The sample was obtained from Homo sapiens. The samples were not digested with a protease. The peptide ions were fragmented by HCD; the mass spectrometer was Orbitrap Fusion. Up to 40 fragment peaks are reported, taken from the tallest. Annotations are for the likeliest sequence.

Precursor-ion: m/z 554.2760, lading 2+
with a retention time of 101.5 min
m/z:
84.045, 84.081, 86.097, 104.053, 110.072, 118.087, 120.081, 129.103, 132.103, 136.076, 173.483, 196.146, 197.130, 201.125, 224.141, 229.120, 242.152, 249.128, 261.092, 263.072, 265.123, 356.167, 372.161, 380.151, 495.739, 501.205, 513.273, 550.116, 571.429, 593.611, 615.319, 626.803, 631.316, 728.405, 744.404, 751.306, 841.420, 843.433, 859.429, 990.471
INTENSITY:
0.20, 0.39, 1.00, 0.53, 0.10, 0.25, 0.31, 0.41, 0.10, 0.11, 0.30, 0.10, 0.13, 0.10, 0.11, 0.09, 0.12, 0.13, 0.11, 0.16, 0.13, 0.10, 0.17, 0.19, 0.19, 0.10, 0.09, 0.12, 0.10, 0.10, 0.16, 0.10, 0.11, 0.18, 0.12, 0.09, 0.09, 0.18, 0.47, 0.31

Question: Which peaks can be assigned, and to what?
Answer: 86.097 = imm L/I | 104.053 = imm M | 859.429 = b7 | 990.471 = b8 | 118.087 = y1 | 84.045 = imm E-H2O | 372.161 = b3-NH3 | 249.128 = y2 | 744.404 = b6 | 242.152 = b2 | 631.316 = b5 | 224.141 = b2-H2O | 201.125 = int(LD-CO) | 501.205 = b4-NH3 | 229.120 = int(LD) | 841.420 = b7-H2O

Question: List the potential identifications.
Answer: QLM[Oxidation]ELLDMV
Confidence: strong, 95%

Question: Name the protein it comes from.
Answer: FIGNL1-interacting regulator of recombination and mitosis (FIRRM, Q9NSG2), residues 134 to 142.

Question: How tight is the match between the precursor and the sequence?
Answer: Referenced to the computed m/z of 554.2749, the error is +2.1 ppm.

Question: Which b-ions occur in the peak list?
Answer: b2, b5, b6, b7 and b8.